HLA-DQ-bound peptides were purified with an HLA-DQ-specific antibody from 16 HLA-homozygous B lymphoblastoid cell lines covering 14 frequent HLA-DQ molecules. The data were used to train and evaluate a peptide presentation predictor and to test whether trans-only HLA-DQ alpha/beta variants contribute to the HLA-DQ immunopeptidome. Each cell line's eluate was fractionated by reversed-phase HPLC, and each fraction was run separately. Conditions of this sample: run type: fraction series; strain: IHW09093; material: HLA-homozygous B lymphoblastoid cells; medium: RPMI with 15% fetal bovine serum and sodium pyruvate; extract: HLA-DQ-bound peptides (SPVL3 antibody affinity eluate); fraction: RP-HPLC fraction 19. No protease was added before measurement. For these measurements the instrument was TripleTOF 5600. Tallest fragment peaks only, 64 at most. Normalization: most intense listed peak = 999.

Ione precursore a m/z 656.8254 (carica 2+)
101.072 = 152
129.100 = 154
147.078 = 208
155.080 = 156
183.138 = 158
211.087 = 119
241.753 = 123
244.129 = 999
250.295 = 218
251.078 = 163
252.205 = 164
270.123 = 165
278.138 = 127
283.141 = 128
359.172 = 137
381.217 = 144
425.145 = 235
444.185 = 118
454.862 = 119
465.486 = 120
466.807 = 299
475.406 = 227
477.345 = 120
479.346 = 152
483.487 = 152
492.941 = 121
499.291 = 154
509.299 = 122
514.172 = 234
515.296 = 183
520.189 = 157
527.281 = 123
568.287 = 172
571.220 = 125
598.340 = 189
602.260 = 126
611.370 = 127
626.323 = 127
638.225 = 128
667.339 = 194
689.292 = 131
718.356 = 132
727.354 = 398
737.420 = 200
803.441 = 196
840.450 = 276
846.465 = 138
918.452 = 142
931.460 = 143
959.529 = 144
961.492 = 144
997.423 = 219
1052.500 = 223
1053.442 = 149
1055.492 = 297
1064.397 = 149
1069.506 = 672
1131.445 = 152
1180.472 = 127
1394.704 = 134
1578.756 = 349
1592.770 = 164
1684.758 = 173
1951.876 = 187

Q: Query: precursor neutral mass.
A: The m/z less the proton mass (1.00728), all multiplied by 2, is 1311.636 Da.

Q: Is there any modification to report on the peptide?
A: None.

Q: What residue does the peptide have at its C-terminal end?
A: Q = glutamine.

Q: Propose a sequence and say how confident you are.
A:
1. GPITSAAELNDPQ (0.99)

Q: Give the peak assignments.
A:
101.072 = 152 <immonium Q>
129.100 = 154 <n/a>
147.078 = 208 <y1>
155.080 = 156 <b2>
183.138 = 158 <n/a>
211.087 = 119 <n/a>
241.753 = 123 <n/a>
244.129 = 999 <y2>
250.295 = 218 <n/a>
251.078 = 163 <n/a>
252.205 = 164 <n/a>
270.123 = 165 <n/a>
278.138 = 127 <n/a>
283.141 = 128 <n/a>
359.172 = 137 <n/a>
381.217 = 144 <n/a>
425.145 = 235 <n/a>
444.185 = 118 <n/a>
454.862 = 119 <n/a>
465.486 = 120 <n/a>
466.807 = 299 <n/a>
475.406 = 227 <n/a>
477.345 = 120 <n/a>
479.346 = 152 <n/a>
483.487 = 152 <n/a>
492.941 = 121 <n/a>
499.291 = 154 <a6>
509.299 = 122 <n/a>
514.172 = 234 <n/a>
515.296 = 183 <n/a>
520.189 = 157 <n/a>
527.281 = 123 <b6>
568.287 = 172 <y5-H2O>
571.220 = 125 <n/a>
598.340 = 189 <b7>
602.260 = 126 <n/a>
611.370 = 127 <n/a>
626.323 = 127 <n/a>
638.225 = 128 <n/a>
667.339 = 194 <n/a>
689.292 = 131 <n/a>
718.356 = 132 <n/a>
727.354 = 398 <b8>
737.420 = 200 <n/a>
803.441 = 196 <n/a>
840.450 = 276 <b9>
846.465 = 138 <n/a>
918.452 = 142 <n/a>
931.460 = 143 <n/a>
959.529 = 144 <n/a>
961.492 = 144 <n/a>
997.423 = 219 <n/a>
1052.500 = 223 <b11-NH3>
1053.442 = 149 <n/a>
1055.492 = 297 <n/a>
1064.397 = 149 <n/a>
1069.506 = 672 <b11>
1131.445 = 152 <n/a>
1180.472 = 127 <n/a>
1394.704 = 134 <n/a>
1578.756 = 349 <n/a>
1592.770 = 164 <n/a>
1684.758 = 173 <n/a>
1951.876 = 187 <n/a>

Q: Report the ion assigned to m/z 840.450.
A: That's b9 at m/z 840.450, in other words the first 9 residues (GPITSAAEL), charge 1+.

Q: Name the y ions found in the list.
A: y1 and y2.

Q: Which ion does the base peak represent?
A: m/z 244.129 is assigned as y2, that is, the last 2 residues (PQ), charge 1+.